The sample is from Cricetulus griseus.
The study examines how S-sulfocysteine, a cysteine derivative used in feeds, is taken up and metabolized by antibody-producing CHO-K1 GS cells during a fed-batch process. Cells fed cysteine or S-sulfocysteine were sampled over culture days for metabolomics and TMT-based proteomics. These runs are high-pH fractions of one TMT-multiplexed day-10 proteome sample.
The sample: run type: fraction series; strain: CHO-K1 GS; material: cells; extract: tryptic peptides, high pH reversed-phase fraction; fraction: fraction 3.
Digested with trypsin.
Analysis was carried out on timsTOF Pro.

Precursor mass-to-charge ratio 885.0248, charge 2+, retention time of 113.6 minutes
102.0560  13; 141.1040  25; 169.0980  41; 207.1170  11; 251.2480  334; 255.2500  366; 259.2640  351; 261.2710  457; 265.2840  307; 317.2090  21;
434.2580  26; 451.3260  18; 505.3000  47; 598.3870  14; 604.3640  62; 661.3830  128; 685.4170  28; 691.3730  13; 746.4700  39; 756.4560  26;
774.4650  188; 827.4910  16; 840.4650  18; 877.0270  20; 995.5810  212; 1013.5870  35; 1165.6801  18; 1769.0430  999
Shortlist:
- (tmtpro)-EAVGIPAAASFK(tmtpro) - firm
Mods: a TMTpro tag on the N-terminus and a TMTpro tag on K12
Precursor error: -1.7 ppm
Matched intensity: 49%
Cleavages seen: 10 of 11
Protein match: Bifunctional purine biosynthesis protein ATIC (Atic, G3I1V4)
Position in protein: 255-266
Order taken from the database: P6-A7
Fragment matches: 451.3260 [y1], 598.3870 [y2], 685.4170 [y3], 756.4560 [y4], 827.4910 [y5], 995.5810 [y7], 1165.6801 [y9], 434.2580 [b1], 505.3000 [b2], 604.3640 [b3], 661.3830 [b4], 774.4650 [b5], 1013.5870 [b8], 746.4700 [a5], 1769.0430 [precursor], 102.0560 [Imm-E]